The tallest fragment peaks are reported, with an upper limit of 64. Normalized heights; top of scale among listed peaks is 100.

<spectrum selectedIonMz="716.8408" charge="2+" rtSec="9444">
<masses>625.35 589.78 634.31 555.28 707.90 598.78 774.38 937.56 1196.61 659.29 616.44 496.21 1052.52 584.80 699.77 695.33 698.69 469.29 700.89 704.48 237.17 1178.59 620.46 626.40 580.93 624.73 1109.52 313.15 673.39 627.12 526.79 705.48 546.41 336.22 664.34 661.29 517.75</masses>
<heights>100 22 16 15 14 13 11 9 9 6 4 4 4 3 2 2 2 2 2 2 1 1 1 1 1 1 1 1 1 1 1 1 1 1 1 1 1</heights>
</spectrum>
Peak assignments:
- y2, 237.17
- y5, 496.21
- y6, 659.29
- precursor-18^2, 707.90
- b5, 774.38
- b6, 937.56
- b7, 1052.52
- b8, 1109.52
- b9-18, 1178.59
- b9, 1196.61
ID: [+229.1629]-ETSNIYDGSAF [99%]
Mods: a TMT 6/10/11-plex tag on the N-terminus
Formula: C60[13C]4H94N13[15N]O23
Monoisotopic mass: 1431.6721 Da
Intensity explained: 24%
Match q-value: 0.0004
Protein's organism: Rattus norvegicus
Measured neutral mass: 1431.667 Da
Termini: one end was not made by the enzyme

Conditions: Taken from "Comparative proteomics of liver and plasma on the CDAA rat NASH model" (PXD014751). The sample was obtained from Rattus norvegicus. Experimental condition: strain: Han Wistar (RjHan:WI); time: 12 weeks on diet; diet: CDAA and CSAA animals mixed in one TMT plex. Enzymatic digestion was performed using trypsin. Recorded with CID fragmentation (instrument: Orbitrap Fusion Lumos). Fragment masses are of low resolution, good to about 0.5 m/z.